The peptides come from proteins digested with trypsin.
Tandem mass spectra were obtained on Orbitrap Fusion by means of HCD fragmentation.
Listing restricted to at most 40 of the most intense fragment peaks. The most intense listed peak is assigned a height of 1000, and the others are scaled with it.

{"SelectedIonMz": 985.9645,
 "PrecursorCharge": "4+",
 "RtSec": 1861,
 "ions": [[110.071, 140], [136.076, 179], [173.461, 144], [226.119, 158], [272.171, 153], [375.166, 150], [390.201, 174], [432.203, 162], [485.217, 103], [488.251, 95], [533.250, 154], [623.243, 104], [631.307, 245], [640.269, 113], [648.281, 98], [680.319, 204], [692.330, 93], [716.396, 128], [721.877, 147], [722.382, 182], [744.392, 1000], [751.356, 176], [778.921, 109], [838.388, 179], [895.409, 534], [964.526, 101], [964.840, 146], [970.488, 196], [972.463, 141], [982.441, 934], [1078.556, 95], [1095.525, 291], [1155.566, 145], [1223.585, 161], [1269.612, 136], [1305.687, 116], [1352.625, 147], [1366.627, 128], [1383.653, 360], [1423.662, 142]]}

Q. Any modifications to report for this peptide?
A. Yes. Mods: a TMT 6/10/11-plex tag on the N-terminus, carbamidomethylation on C1, carbamidomethylation on C15 and carbamidomethylation on C31.

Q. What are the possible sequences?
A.
1. (+229.16)-C(+57.02)PGSLPEGQNNPQVC(+57.02)PYNLYAEQLSGSAFTC(+57.02)PR, confident, 99%

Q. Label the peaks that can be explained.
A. 744.392: b5, 982.441: y9, 895.409: y8, 1383.653: b11, 1095.525: y10, 631.307: b4, 680.319: y5, 970.488: b7, 838.388: y7, 136.076: immonium Y, 751.356: y6, 390.201: b1, 432.203: y3, 1223.585: y11, 226.119: internal PQ, 533.250: y4, 272.171: y2, 375.166: internal PYN, 1352.625: y12, 1155.566: b9, 1423.662: y13, 1269.612: b10, 1366.627: b11-17, 716.396: a5, 640.269: internal PEGQNN, 485.217: internal PQVC(+57.02), 488.251: internal PYNL

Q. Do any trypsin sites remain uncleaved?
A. Zero.